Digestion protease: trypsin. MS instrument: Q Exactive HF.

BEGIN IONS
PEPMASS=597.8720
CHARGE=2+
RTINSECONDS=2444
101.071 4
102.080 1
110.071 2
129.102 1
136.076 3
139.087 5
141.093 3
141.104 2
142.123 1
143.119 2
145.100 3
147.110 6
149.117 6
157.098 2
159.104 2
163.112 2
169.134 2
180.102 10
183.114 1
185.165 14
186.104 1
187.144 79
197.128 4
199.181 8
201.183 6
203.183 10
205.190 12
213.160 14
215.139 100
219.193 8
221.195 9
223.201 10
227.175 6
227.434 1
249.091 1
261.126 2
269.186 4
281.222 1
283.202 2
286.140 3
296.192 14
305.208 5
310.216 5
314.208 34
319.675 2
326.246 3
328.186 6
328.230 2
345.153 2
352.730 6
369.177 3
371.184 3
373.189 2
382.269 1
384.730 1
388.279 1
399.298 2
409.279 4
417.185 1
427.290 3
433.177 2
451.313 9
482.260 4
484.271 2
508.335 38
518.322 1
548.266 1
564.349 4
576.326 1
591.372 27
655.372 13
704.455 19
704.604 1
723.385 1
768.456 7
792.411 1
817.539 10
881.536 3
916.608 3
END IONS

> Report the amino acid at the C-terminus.
Lysine (K).

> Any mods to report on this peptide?
The answer is yes: oxidation on M6 and an iTRAQ 8-plex tag on K8.

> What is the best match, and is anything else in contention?
TLVLLM(ox)GK(itraq8)
Match probability: 99%

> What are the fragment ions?
internal LV-CO (185.165); a2 (187.144); b2-H2O (197.128); internal LL-CO (199.181); internal LV (213.160); b2 (215.139); internal LL (227.175); internal LM(ox) (261.126); b3-H2O (296.192); b3 (314.208); y4-CH4SO++ (352.730); y4++ (384.730); a4 (399.298); b4-H2O (409.279); b4 (427.290); y1 (451.313); y2 (508.335); y3-CH4SO (591.372); y3 (655.372); y4-CH4SO (704.455); y4 (768.456); y5-CH4SO (817.539); y5 (881.536); y6-CH4SO (916.608)

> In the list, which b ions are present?
b2, b3 and b4.

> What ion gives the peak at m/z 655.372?
The peak at m/z 655.372 is y3: the last 3 residues (MGK), charge 1+.

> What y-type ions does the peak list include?
y1, y2, y3, y4 and y5.